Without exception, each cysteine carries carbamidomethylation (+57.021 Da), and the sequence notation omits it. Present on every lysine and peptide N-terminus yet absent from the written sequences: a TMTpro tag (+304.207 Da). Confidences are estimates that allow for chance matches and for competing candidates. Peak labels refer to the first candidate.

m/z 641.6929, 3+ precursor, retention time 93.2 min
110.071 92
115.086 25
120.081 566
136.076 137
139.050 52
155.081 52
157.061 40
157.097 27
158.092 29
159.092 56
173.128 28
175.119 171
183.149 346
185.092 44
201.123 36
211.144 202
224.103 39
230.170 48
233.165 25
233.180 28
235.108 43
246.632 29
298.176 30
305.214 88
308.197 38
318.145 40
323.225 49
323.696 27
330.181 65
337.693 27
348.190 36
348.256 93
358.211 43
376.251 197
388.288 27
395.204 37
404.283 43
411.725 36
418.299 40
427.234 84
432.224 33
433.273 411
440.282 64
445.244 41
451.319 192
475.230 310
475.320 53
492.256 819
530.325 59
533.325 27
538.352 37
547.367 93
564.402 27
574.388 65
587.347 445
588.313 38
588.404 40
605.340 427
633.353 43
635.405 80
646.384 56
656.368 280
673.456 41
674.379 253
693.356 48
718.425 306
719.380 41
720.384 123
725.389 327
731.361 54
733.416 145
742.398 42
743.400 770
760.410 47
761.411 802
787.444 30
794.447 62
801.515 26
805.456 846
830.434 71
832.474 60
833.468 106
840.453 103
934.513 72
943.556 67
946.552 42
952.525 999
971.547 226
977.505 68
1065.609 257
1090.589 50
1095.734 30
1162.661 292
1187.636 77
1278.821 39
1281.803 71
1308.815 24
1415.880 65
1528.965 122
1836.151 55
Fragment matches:
mz,ion
175.119,y1 +R
395.204,y3 +GY
492.256,y4 +P
246.632,y4^2
605.340,y5 +L
718.425,y6 +L
805.456,y7 +S
952.525,y8 +F
1065.609,y9 +L
1162.661,y10 +P
376.251,b1 +A
433.273,b2 +G
530.325,b3 +P
587.347,b4 +G
674.379,b5 +S
761.411,b6 +S
971.547,b8 +PL
158.092,y1-17
475.230,y4-17
588.313,y5-17
787.444,y7-18
934.513,y8-18
656.368,b5-18
743.400,b6-18
840.453,b7-18
1187.636,b10-18
348.256,a1
646.384,a5
733.416,a6
943.556,a8
155.081,internal GP
157.097,internal SP-28
173.128,internal SL-28
183.149,internal PL-28
185.092,internal SP
201.123,internal SL
211.144,internal PL
235.108,internal FS
298.176,internal SPL
318.145,internal PGY
330.181,internal LFS-18
348.190,internal LFS
358.211,internal PLF
445.244,internal SPLF
120.081,immonium F
136.076,immonium Y
305.214,tag ion
Interpretation: AGPGSSPLFSLLPGYR [near certain, 99%]
Mods: only the fixed ones | Bonds covered: 14 of 15 | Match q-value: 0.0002 | Neutral mass: 1922.057 Da | Order not shown by the fragments: G14-Y15

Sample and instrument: The sample is from Rattus norvegicus. Proteins were proteolysed with trypsin. The mass spectrometer was Q Exactive HF.